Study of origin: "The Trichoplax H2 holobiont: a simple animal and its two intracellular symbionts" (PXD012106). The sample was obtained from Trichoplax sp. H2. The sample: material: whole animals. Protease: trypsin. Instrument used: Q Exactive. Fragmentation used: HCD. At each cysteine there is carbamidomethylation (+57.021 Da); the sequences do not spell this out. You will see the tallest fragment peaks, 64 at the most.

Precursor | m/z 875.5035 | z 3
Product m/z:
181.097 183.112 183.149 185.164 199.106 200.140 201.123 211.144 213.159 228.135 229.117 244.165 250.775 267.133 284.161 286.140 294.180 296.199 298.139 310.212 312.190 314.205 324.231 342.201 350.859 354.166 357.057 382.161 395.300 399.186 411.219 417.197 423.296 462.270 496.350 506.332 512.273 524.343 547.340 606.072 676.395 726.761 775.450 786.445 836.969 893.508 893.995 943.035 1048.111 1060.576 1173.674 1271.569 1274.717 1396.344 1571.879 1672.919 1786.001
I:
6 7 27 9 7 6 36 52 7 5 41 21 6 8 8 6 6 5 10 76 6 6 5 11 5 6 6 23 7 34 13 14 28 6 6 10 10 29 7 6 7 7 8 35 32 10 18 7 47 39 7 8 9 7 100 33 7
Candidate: LDISTPLVITPTVTIGEVVEIMKR
Posterior probability: 99%
Modifications: none; Elemental formula: C118H206N28O36S; Theoretical neutral mass: 2623.4870 Da; Precursor mass error: +0.6 ppm; Bond coverage: 12 of 23; Precursor neutral mass: 2623.489 Da
Ion assignments: 547.340 is y4 | 775.450 is y6 | 1060.576 is y9 | 1173.674 is y10 | 1274.717 is y11 | 1571.879 is y14 | 786.445 is y14^2 | 1672.919 is y15 | 836.969 is y15^2 | 1786.001 is y16 | 893.508 is y16^2 | 943.035 is y17^2 | 1048.111 is y19^2 | 229.117 is b2 | 342.201 is b3 | 411.219 is b4-H2O | 512.273 is b5-H2O | 201.123 is a2 | 314.205 is a3 | 181.097 is int(TP-H2O) | 183.149 is int(PL-CO) | 185.164 is int(LV-CO) | 199.106 is int(TP) | 211.144 is int(PL) | 213.159 is int(LV) | 286.140 is int(STP) | 294.180 is int(TPL-H2O) | 310.212 is int(PLV) | 312.190 is int(TPL) | 417.197 is int(DIST) | 423.296 is int(PLVI) | 524.343 is int(PLVIT)